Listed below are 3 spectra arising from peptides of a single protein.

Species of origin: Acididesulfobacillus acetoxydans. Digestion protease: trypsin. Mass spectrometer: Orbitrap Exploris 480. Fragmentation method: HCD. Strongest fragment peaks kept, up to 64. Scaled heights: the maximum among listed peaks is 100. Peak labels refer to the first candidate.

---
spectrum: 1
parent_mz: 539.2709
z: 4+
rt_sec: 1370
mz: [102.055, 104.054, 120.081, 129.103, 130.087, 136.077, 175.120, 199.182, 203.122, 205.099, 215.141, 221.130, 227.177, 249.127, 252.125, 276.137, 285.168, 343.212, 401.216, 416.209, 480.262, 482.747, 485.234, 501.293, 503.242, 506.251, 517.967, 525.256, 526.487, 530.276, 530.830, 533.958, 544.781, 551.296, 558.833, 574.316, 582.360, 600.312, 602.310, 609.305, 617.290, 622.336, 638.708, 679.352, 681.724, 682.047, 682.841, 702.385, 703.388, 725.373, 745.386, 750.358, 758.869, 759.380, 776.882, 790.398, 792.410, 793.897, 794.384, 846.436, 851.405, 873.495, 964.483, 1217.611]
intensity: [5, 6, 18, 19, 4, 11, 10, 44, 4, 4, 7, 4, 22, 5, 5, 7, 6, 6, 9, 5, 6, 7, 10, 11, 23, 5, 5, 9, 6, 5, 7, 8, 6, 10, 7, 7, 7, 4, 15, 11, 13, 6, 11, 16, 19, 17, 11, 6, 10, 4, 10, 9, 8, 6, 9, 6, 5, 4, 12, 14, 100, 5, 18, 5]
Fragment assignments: 175.120 y1; 401.216 y3; 617.290 y5; 745.386 y6; 846.436 y7; 480.262 y8++; 544.781 y9++; 1217.611 y10; 609.305 y10++; 682.841 y11++; 776.882 y13++; 285.168 b2; 416.209 b3; 503.242 b4; 252.125 b4++; 602.310 b5; 790.398 b7; 485.234 b4-H2O; 574.316 a5; 102.055 imm(E); 104.054 imm(M); 120.081 imm(F)
Putative IDs:
#1 RQMSVSTFEEITKSEPER (prob. 0.99)

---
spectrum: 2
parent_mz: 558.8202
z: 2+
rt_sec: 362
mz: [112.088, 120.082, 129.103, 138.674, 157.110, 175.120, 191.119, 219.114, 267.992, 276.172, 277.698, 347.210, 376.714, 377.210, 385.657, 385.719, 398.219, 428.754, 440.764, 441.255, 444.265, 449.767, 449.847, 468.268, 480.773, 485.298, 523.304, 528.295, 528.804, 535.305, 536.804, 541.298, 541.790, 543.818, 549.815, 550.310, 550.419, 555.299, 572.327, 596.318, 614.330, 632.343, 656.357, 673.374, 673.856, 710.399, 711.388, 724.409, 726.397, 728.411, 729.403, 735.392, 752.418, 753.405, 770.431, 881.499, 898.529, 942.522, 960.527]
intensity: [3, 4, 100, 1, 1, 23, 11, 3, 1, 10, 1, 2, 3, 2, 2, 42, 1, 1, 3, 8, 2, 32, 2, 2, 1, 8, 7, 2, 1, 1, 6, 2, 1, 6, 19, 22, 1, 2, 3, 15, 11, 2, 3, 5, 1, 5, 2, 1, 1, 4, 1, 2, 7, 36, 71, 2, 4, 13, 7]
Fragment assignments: 175.120 y1; 485.298 y4; 572.327 y5; 673.374 y6; 770.431 y7; 385.719 y7++; 898.529 y8; 449.767 y8++; 523.304 y9++; 219.114 b2; 347.210 b3; 444.265 b4; 632.343 b6; 729.403 b7; 942.522 b9; 157.110 y1-H2O; 468.268 y4-NH3; 555.299 y5-NH3; 656.357 y6-NH3; 752.418 y7-H2O; 753.405 y7-NH3; 376.714 y7-H2O++; 377.210 y7-NH3++; 881.499 y8-NH3; 440.764 y8-H2O++; 441.255 y8-NH3++; 614.330 b6-H2O; 711.388 b7-H2O; 191.119 a2; 549.815 prec-H2O++; 550.310 prec-NH3++; 276.172 internal-FK; 398.219 internal-SPGR; 596.318 internal-PTSPGR; 112.088 imm(R-NH3); 120.082 imm(F)
Putative IDs:
#1 AFKPTSPGRR (prob. 0.99)

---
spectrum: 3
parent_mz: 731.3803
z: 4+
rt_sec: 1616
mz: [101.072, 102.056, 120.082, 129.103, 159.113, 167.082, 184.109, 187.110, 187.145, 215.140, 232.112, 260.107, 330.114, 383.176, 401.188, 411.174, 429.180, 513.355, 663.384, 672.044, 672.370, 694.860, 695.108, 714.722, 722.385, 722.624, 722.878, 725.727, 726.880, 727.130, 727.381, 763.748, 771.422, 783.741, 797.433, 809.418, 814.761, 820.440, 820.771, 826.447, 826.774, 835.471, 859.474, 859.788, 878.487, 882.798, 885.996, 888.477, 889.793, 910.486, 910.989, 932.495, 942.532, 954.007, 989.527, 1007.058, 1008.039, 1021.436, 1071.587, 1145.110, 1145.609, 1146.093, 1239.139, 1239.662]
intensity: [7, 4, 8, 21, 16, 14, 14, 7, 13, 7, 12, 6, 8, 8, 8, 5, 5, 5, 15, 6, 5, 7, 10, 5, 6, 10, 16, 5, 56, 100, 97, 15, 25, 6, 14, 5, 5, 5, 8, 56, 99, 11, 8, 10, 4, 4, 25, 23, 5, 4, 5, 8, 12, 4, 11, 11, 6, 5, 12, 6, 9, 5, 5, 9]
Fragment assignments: 513.355 y4; 663.384 y11++; 771.422 y13++; 835.471 y14++; 885.996 y15++; 942.532 y16++; 1007.058 y17++; 1071.587 y18++; 714.722 y18+++; 1145.110 y19++; 763.748 y19+++; 797.433 y20+++; 1239.139 y21++; 826.447 y21+++; 859.474 y22+++; 888.477 y23+++; 260.107 b2; 129.103 y1-H2O; 330.114 b3-NH3; 429.180 b4-NH3; 1021.436 b9-H2O; 101.072 a1; 232.112 a2; 726.880 prec-H2O++++; 727.130 prec-NH3++++; 159.113 internal-SV-CO; 187.110 internal-SV; 187.145 internal-IT-CO; 215.140 internal-IT; 102.056 imm(E); 120.082 imm(F); 727.381 prec-NH3++++ isotope; 826.774 y21+++ isotope; 1145.609 y19++ isotope
Putative IDs:
#1 QMSVSTFEEITKSEPERSLTEPLRK (prob. 0.99)

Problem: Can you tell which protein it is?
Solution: Large ribosomal subunit protein uL2 (rplB, A0A8S0WLR4).

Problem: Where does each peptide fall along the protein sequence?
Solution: AFKPTSPGRR (5-14), RQMSVSTFEEITKSEPER (14-31), QMSVSTFEEITKSEPERSLTEPLRK (15-39).

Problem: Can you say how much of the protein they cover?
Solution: 35 of 275 residues, which is 13%.